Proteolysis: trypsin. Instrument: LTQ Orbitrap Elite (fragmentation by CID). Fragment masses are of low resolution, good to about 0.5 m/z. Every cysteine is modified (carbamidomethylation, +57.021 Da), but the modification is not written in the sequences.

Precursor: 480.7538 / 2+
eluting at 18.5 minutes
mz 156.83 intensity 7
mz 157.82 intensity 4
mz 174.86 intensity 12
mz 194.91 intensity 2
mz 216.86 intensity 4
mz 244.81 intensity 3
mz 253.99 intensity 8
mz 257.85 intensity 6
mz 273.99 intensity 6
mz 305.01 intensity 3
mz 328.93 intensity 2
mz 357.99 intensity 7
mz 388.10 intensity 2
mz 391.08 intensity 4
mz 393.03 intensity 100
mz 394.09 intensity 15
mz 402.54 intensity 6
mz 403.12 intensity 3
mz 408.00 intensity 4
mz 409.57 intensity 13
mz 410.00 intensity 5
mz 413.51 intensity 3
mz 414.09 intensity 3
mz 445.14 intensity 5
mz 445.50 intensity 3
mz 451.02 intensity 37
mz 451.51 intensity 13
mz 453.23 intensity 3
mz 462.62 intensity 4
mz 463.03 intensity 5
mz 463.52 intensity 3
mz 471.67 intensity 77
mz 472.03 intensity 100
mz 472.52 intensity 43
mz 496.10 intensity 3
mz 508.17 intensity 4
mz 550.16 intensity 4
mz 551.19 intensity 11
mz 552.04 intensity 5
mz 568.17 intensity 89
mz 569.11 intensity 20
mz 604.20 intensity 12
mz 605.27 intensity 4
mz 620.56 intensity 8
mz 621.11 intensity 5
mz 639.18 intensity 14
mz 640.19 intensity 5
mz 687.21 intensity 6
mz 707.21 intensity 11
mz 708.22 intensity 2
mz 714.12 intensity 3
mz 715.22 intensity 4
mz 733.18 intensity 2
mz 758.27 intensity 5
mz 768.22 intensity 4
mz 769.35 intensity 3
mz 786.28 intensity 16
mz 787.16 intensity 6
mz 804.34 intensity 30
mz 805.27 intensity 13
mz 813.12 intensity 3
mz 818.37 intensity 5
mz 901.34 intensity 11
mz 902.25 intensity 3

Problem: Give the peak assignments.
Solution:
ion	m/z
y1 +R	174.86
y3 +AF	393.03
y4 +D	508.17
y6 +AQ	707.21
y7 +P	804.34
y7++	402.54
b2 +RP	253.99
b4 +AQ	453.23
b5 +D	568.17
b6 +A	639.18
b7 +F	786.28
y2-NH3	305.01
b5-H2O	550.16
b5-NH3	551.19
b6-H2O	621.11
b7-H2O	768.22
a7	758.27
precursor-H2O++	472.03
y3 isotope	394.09
b5-NH3 isotope	552.04
b5 isotope	569.11
b6 isotope	640.19
y6 isotope	708.22
y7 isotope	805.27

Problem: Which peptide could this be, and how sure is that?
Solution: RPAQDAFR (prob. 0.99)